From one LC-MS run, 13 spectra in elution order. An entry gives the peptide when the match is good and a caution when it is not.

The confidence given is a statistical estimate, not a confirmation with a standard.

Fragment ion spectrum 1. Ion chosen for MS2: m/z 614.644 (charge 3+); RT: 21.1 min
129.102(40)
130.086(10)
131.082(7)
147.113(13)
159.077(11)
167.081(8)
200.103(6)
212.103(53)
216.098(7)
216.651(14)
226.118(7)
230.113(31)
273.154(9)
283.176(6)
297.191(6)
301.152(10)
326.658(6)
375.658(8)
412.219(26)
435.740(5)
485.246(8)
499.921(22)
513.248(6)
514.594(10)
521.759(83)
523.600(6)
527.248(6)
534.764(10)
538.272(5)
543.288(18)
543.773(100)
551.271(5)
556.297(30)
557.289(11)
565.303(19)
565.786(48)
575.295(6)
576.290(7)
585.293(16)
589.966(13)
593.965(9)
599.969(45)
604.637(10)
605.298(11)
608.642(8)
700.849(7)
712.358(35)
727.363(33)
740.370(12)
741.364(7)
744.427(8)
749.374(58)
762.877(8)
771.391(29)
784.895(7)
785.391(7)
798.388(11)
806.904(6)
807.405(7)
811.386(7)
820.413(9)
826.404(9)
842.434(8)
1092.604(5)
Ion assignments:
  147.11 y1 +K
  1092.60 y11
  771.39 y15^2+
  806.90 y16^2+ +A
  538.27 y16^3+
  842.43 y17^2+ +A
  159.08 b2 +AS
  230.11 b3 +A
  301.15 b4 +A
  375.66 b8^2+
  749.37 b16^2+
  129.10 y1-H2O
  130.09 y1-NH3
  762.88 y15-NH3^2+
  798.39 y16-NH3^2+
  212.10 b3-H2O
  131.08 a2
  273.15 a4
  608.64 prec-H2O^3+
  226.12 int. APG
  297.19 int. PAK
  807.41 y16^2+ isotope
Rank 1: ASAAPAKDPPARTAPGPTK with a calcium ion in place of two protons (+37.947 Da); the site is not settled, 40%; else none of these, 60%

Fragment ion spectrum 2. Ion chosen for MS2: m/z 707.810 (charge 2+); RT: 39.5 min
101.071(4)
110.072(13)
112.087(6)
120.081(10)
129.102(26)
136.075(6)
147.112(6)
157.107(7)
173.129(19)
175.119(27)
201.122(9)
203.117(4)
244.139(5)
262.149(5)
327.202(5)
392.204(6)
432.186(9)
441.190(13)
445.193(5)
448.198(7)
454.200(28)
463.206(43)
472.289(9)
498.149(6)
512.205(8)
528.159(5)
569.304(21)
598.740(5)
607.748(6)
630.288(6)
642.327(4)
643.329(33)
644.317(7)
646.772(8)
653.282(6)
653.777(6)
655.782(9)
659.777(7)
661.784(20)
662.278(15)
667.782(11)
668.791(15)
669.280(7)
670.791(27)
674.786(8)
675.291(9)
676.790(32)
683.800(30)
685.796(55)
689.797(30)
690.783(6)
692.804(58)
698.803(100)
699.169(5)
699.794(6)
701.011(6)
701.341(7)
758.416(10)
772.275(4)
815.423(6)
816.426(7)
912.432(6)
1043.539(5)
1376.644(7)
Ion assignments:
  175.12 y1 +R
  262.15 y2 +S
  472.29 y4 +PI
  758.42 y7 +ATN
  607.75 y11^2+
  201.12 b2 +SL
  528.16 b5 +SSD[+37.9469]
  157.11 y1-H2O
  244.14 y2-H2O
  569.30 y5-NH3
  512.21 y9-NH3^2+
  598.74 y11-H2O^2+
  655.78 y12-NH3^2+
  173.13 a2
  698.80 prec-H2O^2+
  112.09 Imm-R-NH3
Rank 1: SLSSDEATNPISR, carrying a calcium ion in place of two protons (+37.947 Da) at an undetermined site, 90%

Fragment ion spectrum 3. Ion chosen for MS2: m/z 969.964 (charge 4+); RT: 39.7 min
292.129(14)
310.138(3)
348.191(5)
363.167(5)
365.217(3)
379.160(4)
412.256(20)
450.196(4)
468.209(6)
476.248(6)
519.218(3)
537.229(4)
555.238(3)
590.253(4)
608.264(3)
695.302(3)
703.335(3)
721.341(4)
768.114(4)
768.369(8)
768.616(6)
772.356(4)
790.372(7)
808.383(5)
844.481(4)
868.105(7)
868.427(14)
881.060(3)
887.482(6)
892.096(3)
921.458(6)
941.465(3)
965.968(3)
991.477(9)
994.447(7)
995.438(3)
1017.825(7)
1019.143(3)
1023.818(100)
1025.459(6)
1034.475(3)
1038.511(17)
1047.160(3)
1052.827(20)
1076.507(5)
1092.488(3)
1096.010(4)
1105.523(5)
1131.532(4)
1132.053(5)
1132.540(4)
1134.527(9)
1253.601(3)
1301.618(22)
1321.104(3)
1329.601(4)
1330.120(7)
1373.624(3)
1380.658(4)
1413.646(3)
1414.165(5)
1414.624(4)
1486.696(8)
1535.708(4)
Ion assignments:
  412.26 y4
  887.48 y9
  941.47 y19^2+
  1038.51 y21^2+ +GH
  1096.01 y22^2+ +N[+0.9840]
  1131.53 y23^2+ +A
  1301.62 y27^2+
  868.11 y27^3+
  1380.66 y29^2+ +SA
  1486.70 y31^2+ +PD
  991.48 y31^3+
  1023.82 y32^3+ +P
  1052.83 y33^3+ +S
  1076.51 y34^3+ +A
  1105.52 y35^3+ +S
  1134.53 y36^3+ +S
  348.19 b3 +IAY
  476.25 b4 +Q
  721.34 b7 +SSA
  808.38 b8 +S
  703.34 b7-H2O
  790.37 b8-H2O
  1329.60 b28-NH3^2+
  292.13 int. YQ
  310.14 int. PPD
  365.22 int. VPAP
  379.16 int. YQS
  450.20 int. AYQS
Rank 1: IAYQSSASPPDSAPGSVAN[+0.9840]GHGGGRSQHTVDTTSSVPAPK, 90%
Calculated monoisotopic mass: 3875.8311 Da; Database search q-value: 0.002

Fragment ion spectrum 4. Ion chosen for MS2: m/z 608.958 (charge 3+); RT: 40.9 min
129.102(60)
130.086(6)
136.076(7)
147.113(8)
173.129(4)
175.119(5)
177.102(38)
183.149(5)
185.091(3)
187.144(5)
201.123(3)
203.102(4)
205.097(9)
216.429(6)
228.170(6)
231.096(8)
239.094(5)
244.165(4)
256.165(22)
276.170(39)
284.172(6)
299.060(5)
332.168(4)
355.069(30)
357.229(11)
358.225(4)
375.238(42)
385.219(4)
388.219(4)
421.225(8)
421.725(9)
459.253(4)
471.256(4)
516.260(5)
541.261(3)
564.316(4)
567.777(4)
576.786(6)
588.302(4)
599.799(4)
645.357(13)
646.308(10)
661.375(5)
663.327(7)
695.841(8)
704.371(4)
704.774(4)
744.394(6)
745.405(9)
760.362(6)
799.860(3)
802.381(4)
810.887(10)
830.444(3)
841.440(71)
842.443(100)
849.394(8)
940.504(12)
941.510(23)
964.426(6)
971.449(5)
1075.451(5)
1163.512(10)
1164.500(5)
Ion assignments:
  147.11 y1 +K
  284.17 y2 +H
  385.22 y3 +T
  516.26 y4 +M
  663.33 y5 +F
  332.17 y5^2+
  849.39 y7 +GE
  964.43 y8 +N[+0.9840]
  1163.51 y10 +AQ
  646.31 y11^2+ +K
  695.84 y12^2+ +V
  760.36 y13^2+ +E
  810.89 y14^2+ +T
  205.10 b2 +GF
  129.10 y1-H2O
  130.09 y1-NH3
  1075.45 y9-NH3
  802.38 y14-NH3^2+
  177.10 a2
Rank 1: GFTEVKAQN[+0.9840]GEFMTHK, 98%
Calculated monoisotopic mass: 1823.8512 Da; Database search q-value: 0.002

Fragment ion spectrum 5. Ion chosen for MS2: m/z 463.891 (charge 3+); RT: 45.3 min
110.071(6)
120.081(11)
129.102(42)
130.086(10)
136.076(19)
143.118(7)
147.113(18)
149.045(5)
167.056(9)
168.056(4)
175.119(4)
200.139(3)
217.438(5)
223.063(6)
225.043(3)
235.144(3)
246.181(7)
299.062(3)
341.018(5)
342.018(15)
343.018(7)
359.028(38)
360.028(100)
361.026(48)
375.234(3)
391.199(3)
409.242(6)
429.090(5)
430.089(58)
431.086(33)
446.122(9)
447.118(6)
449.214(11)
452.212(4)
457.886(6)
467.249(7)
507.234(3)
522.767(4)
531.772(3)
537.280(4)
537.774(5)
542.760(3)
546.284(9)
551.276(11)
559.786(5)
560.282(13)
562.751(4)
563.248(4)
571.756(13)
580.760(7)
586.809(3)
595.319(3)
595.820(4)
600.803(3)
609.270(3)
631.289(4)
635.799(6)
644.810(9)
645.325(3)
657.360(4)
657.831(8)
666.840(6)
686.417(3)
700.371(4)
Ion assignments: none
Rank 1: unknown

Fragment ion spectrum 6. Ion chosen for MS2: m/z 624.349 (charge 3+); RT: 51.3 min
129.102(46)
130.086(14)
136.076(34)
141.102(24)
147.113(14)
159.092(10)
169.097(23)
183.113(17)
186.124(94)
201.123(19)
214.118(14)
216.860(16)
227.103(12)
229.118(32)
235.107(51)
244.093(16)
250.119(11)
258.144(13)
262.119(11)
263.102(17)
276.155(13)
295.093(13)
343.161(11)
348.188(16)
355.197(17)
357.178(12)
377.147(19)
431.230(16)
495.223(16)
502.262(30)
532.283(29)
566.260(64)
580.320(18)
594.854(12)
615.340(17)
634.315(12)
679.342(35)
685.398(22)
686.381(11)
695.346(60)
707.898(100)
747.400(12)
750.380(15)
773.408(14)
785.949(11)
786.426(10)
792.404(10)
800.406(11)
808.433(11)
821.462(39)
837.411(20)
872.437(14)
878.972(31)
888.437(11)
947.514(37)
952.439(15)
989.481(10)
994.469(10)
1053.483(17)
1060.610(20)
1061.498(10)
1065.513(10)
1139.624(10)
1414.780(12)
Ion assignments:
  147.11 y1 +K
  276.16 y2 +E
  634.32 y5 +SRD
  747.40 y6 +I
  947.51 y8 +SL
  1060.61 y9 +I
  594.85 y10^2+ +K
  1414.78 y12 +PE
  707.90 y12^2+
  785.95 y14^2+ +GV
  821.46 y15^2+ +A
  878.97 y16^2+ +D
  229.12 b2 +LD
  357.18 b4 +AG
  129.10 y1-H2O
  130.09 y1-NH3
  258.14 y2-H2O
  201.12 a2
  244.09 int. DAG
  343.16 int. DAGV
  355.20 int. PEK
Rank 1: LDAGVPEKISLISRDEK isolated at M+1, 99%
Calculated monoisotopic mass: 1869.0207 Da; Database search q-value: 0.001

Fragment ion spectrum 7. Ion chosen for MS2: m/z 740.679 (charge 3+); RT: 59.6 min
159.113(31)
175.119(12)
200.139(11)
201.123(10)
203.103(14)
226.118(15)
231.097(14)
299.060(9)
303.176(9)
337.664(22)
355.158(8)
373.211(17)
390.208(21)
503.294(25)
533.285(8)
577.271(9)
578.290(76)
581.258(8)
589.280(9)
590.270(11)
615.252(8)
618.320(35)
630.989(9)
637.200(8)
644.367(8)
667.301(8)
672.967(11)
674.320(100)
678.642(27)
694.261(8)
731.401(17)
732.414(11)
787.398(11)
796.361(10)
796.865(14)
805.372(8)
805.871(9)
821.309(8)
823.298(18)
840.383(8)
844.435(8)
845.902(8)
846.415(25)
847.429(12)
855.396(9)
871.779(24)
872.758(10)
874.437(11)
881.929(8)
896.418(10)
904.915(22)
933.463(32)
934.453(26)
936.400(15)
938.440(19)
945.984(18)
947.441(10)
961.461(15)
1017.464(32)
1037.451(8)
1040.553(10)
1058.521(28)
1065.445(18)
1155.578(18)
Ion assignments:
  175.12 y1 +R
  577.27 y5
  674.32 y6 +P
  337.66 y6^2+
  787.40 y7 +L
  874.44 y8 +S
  961.46 y9 +S
  1058.52 y10 +P
  1155.58 y11 +P
  578.29 y11^2+
  840.38 y15^2+
  904.92 y16^2+ +E
  1017.46 y18^2+ +PQ
  678.64 y18^3+
  1065.45 b9
  159.11 a2
  1037.45 a9
  355.16 int. PQE
Rank 1: SVPQEEEIMPPSSLPSNNSR with a sodium ion in place of a proton (+21.982 Da); the site is not settled, 90%

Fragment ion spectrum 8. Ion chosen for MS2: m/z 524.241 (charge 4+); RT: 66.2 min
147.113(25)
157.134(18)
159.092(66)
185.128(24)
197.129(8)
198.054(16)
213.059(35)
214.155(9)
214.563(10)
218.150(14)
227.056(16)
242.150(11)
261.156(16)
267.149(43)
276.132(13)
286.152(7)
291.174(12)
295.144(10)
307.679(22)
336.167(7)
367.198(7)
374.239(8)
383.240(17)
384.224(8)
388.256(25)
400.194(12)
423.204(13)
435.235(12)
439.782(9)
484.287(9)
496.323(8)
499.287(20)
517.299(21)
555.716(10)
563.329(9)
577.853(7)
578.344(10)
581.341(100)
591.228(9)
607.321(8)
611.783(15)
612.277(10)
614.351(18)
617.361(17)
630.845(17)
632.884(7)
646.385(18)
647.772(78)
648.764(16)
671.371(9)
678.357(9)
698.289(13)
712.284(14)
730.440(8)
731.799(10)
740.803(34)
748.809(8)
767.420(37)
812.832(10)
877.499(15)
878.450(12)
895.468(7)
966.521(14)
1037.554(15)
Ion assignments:
  147.11 y1 +K
  218.15 y2 +A
  388.26 y4 +GL
  517.30 y5 +E
  614.35 y6 +P
  307.68 y6^2+
  671.37 y7 +G
  185.13 b2 +LA
  499.29 y5-H2O
  157.13 a2
  242.15 int. GLA
  159.09 Imm-W
Rank 1: LAVWEAAQNGTDEGPEGLAK plus a calcium ion in place of two protons (+37.947 Da), site not determined, 40%; else none of these, 60%

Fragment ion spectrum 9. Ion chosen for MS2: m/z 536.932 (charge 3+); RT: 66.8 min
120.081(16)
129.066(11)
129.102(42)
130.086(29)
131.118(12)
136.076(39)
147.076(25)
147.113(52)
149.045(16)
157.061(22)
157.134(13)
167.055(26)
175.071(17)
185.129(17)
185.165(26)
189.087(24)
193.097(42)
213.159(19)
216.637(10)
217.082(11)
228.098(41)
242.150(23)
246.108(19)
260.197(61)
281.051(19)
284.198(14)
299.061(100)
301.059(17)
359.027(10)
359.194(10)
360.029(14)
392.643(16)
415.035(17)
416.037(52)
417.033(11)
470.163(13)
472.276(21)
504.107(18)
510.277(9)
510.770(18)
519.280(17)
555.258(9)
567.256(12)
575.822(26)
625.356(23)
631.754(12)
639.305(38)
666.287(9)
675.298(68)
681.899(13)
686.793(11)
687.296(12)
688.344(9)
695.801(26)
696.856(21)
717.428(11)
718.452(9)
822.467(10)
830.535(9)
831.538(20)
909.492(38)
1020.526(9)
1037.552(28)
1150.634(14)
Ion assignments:
  147.11 y1 +K
  260.20 y2 +I
  472.28 y4 +PD
  696.86 y12^2+
  217.08 b2 +SE
  129.10 y1-H2O
  130.09 y1-NH3
  688.34 y12-NH3^2+
  189.09 a2
Rank 1: SENVENTVIIPDIK with a potassium ion in place of a proton (+37.956 Da); the site is not settled, 30%; else none of these, 70%

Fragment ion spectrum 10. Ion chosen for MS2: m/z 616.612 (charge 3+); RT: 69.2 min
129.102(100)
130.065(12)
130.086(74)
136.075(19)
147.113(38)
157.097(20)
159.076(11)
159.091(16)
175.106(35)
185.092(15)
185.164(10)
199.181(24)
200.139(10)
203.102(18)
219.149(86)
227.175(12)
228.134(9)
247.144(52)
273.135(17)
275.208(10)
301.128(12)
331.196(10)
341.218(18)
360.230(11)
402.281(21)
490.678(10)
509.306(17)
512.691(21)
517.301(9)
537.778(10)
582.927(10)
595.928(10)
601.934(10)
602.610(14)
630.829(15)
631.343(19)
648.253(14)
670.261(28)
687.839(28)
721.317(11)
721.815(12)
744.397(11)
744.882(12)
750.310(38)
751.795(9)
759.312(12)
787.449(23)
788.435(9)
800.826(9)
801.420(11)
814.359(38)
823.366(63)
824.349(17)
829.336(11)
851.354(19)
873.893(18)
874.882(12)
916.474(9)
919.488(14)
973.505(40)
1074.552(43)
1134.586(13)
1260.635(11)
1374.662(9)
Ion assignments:
  147.11 y1 +K
  275.21 y2 +K
  509.31 y4 +YA
  721.32 y12^2+
  823.37 y14^2+ +GF
  873.89 y15^2+ +T
  582.93 y15^3+
  203.10 b2 +TT
  851.35 b15^2+
  129.10 y1-H2O
  130.09 y1-NH3
  814.36 y14-H2O^2+
  185.09 b2-H2O
  175.11 a2
  136.08 Imm-Y
  721.82 y12^2+ isotope
Rank 1: TTGFGMIYDSLDYAKK + a calcium ion in place of two protons (+37.947 Da) (site open), 40%; else none of these, 60%

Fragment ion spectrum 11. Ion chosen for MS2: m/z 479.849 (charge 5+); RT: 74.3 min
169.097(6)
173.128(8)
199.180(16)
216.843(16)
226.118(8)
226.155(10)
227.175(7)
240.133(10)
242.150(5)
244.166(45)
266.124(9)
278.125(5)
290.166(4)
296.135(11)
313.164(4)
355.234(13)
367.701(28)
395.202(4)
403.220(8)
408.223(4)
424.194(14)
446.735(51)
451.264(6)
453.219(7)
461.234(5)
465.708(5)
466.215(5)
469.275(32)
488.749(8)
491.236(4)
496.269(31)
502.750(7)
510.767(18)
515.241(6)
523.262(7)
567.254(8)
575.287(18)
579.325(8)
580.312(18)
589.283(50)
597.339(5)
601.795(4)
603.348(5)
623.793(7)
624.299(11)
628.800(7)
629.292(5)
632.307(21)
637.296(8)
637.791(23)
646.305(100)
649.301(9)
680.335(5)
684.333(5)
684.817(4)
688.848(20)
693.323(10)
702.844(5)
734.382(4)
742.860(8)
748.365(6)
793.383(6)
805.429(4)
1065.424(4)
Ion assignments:
  244.17 y2 +PK
  469.28 y4 +PQ
  597.34 y5 +Q
  367.70 y6^2+ +H
  805.43 y7 +A
  403.22 y7^2+
  446.74 y8^2+ +S
  496.27 y9^2+ +V
  693.32 y12^2+ +E[+37.9469]NI
  742.86 y13^2+ +V
  793.38 y14^2+ +T
  227.18 b2 +LL
  355.23 b3 +Q
  226.16 y2-H2O
  451.26 y4-H2O
  580.31 y5-NH3
  684.82 y12-NH3^2+
  199.18 a2
  278.13 int. SAH-H2O
  296.14 int. SAH
  395.20 int. VSAH
  424.19 int. SAHQ
  491.24 int. HQPQ
Rank 1: LLQLPNMTVENIVSAHQPQPK with a calcium ion in place of two protons (+37.947 Da); the site is not settled, 90%

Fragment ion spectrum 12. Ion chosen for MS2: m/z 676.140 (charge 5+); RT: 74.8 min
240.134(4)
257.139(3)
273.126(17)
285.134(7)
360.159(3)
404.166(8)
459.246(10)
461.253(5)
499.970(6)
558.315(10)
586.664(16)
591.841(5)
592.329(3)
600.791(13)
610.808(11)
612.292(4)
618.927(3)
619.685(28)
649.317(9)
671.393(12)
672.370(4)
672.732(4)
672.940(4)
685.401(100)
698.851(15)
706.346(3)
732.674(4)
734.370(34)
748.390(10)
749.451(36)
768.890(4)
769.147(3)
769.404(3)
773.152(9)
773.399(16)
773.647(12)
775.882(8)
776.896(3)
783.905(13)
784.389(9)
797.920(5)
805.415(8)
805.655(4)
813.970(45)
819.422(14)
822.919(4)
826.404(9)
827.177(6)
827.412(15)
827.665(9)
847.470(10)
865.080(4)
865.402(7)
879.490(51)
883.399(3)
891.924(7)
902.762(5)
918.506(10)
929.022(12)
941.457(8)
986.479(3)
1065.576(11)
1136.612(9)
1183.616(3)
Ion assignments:
  459.25 y3 +HFR
  558.32 y4 +V
  671.39 y5 +L
  610.81 y10^2+
  748.39 y12^2+ +FK
  797.92 y13^2+ +V
  612.29 b12^2+
  775.88 b15^2+ +IVD
  826.40 b16^2+ +T
  891.92 b17^2+ +M
  941.46 b18^2+ +V
  865.08 b24^3+
  902.76 b25^3+ +L
  672.73 prec-NH3^5+
Rank 1: ASEPAGGPRREDIVDTMVFKPSDVLLVHFR and a calcium ion in place of two protons (+37.947 Da), position not fixed by the fragments, 40%; else none of these, 60%

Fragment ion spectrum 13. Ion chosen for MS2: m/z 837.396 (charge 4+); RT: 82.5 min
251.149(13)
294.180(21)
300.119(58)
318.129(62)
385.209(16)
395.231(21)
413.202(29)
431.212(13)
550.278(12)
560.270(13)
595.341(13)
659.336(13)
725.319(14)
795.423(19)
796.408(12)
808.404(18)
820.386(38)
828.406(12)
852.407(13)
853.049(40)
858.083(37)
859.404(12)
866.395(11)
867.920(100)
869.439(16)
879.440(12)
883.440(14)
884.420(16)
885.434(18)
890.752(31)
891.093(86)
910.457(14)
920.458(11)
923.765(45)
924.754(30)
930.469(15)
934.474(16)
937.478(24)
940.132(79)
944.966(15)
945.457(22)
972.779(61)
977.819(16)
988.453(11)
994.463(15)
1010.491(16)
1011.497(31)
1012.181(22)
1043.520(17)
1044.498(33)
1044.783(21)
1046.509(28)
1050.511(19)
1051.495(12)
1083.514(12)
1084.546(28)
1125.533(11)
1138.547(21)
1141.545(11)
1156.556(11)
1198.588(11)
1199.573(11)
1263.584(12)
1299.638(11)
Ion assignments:
  294.18 y2 +FK
  395.23 y3 +T
  595.34 y5 +SI
  795.42 y7 +AE
  910.46 y8 +D
  1138.55 y10 +PM
  867.92 y15^2+
  853.05 y22^3+
  890.75 y23^3+ +L
  923.77 y24^3+ +V
  972.78 y25^3+ +F
  1010.49 y26^3+ +L
  318.13 b3 +TDT
  431.21 b4 +L
  859.40 y15-NH3^2+
  944.97 y17-H3PO4^2+
  300.12 b3-H2O
  413.20 b4-H2O
  560.27 b5-H2O
  659.34 b6-H2O
  891.09 y23^3+ isotope
Rank 1: TDTLFVLPSRDDAT[+79.9663]PVRDEPMDAESITFK, 45%; else TDTLFVLPS[+79.9663]RDDATPVRDEPMDAESITFK, 25%; else none of these, 30%
The fragments leave the site open.

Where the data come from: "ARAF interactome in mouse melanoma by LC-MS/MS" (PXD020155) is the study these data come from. In terms of species, the sample is from Mus musculus. The study asks which proteins bind ARAF in NRAS-mutated mouse melanoma cells. Endogenous ARAF was immunoprecipitated from ARAF-only cells (BRAF and CRAF double knockout, 5 replicates) and from control cells with shRNA knockdown of ARAF (4 replicates). The immune complexes were compared by label-free quantitative LC-MS/MS. The digestion used trypsin. These are HCD spectra acquired on Q Exactive HF-X.